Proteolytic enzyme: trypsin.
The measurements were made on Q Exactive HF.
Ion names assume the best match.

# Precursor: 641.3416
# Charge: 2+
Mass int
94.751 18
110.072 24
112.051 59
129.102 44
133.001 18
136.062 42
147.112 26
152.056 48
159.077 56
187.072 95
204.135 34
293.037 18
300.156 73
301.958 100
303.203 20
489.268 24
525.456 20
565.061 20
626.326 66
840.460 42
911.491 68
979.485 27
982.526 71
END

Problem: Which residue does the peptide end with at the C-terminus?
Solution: Lysine, symbol K.

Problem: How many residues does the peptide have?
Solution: Residue count: 13.

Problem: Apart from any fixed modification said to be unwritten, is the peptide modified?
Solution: No modifications to list.

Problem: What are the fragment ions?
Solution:
- 187.07: b2+
- 300.16: b3+
- 982.53: y10+
- 911.49: y9+
- 626.33: y6+
- 159.08: a2+
- 129.10: y1-H2O+
- 840.46: y8+
- 204.14: y2+
- 979.49: b10+
- 147.11: y1+
- 489.27: y5+
- 110.07: immonium H
- 303.20: y3+

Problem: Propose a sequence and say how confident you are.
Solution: DALAATLHADVGK [99%]

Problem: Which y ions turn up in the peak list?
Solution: y1, y2, y3, y5, y6, y8, y9 and y10.

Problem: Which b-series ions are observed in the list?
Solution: b2, b3 and b10.

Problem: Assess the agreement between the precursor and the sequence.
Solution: With a calculated m/z of 641.3435, the error comes to -3.0 ppm.